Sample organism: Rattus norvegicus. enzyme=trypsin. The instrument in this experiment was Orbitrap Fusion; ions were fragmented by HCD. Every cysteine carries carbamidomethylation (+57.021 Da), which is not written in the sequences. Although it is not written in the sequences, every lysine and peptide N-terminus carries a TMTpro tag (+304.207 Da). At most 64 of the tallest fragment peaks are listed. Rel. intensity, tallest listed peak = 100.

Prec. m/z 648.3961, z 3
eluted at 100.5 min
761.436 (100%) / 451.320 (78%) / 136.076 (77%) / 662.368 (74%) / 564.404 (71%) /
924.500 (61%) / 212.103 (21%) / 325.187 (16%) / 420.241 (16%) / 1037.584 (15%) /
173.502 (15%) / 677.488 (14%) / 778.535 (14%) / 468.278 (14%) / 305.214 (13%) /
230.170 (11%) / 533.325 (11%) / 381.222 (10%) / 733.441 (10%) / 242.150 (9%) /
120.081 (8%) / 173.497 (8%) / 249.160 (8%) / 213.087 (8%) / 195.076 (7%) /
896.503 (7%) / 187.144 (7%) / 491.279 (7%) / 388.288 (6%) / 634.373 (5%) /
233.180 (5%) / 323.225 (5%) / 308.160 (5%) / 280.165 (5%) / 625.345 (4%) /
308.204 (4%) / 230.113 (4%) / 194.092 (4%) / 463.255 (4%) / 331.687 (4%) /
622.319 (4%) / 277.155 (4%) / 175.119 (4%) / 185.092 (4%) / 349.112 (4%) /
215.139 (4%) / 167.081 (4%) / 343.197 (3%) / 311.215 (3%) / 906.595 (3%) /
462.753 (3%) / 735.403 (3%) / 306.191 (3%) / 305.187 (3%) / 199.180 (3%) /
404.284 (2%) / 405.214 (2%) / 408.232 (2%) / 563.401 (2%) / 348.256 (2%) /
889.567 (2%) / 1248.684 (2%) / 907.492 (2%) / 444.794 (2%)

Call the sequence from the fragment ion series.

The neutral mass calculated from the precursor m/z 648.3961 and charge 3+ is 1942.166 Da.

Starting from water plus a proton (19.018), the y series reads from the C-terminus:
y1 451.320: +432.302 = K(+304.21)
y2 564.404: +113.084 = L/I
y3 677.488: +113.084 = L/I
y4 778.535: +101.047 = T
y5 906.595: +128.060 = Q
Taking the last y ion from MH+ leaves 1036.58 = residues not identified by this step

The b-ion series, read from the N-terminus, with a start of 1.007 (one proton):
b1 420.241: +419.234 = D with the terminal +304.21
b2 533.325: +113.084 = L/I
b3 662.368: +129.043 = E
b4 761.436: +99.068 = V
b5 924.500: +163.064 = Y
b6 1037.584: +113.084 = L/I

The match is the peptide DLEVYLQTLLK. Its calculated mass is 1942.164 Da. The mass differences alone cannot distinguish L from I.

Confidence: very high
Explained peaks: {"y1+": 451.320, "y2+": 564.404, "y3+": 677.488, "y4+": 778.535, "y5+": 906.595, "b1+": 420.241, "b2+": 533.325, "b3+": 662.368, "b4+": 761.436, "b5+": 924.500, "b6+": 1037.584, "y5-NH3+": 889.567, "y5-H2O++": 444.794, "b8-H2O+": 1248.684, "a3+": 634.373, "a4+": 733.441, "a5+": 896.503, "int(TL-CO)": 187.144, "int(QT-H2O)": 212.103, "int(TL)": 215.139, "int(QT)": 230.113, "int(LQ)": 242.150, "int(YL-CO)": 249.160, "int(YL)": 277.155, "int(LQT-H2O)": 325.187, "int(LQT)": 343.197, "int(YLQ)": 405.214, "Y immonium": 136.076, "whole tag": 305.214}